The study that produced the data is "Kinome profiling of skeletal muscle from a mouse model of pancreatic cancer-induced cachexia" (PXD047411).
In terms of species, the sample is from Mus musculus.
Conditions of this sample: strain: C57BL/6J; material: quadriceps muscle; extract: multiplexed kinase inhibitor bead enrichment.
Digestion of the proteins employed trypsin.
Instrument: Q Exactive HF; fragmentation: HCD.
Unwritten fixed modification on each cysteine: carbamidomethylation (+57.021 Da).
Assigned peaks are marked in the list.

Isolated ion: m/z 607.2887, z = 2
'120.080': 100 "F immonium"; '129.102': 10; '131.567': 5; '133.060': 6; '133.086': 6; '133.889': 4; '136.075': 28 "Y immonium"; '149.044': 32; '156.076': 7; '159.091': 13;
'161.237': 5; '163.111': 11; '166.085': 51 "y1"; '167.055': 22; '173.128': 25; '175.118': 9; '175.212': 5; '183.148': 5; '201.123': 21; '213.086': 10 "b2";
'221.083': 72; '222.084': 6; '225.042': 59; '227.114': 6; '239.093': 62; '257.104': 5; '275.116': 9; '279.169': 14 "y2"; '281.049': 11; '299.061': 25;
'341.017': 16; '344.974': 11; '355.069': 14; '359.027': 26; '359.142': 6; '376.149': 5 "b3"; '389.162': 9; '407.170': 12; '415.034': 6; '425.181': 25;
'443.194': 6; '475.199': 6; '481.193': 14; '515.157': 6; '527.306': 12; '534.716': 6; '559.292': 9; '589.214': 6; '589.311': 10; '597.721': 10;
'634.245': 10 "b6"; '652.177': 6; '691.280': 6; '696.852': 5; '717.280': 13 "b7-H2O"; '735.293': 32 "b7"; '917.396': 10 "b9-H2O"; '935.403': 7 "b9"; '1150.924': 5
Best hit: DPYSGNTISLF
Probability correct: 99%
Also possible: none close
Modifications: none
Calculated monoisotopic mass: 1212.5663 Da
Error: -2.8 ppm
Share of listed intensity explained: 29%
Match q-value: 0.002
Protein's organism: Mus musculus
Cleavage: one end was not made by the enzyme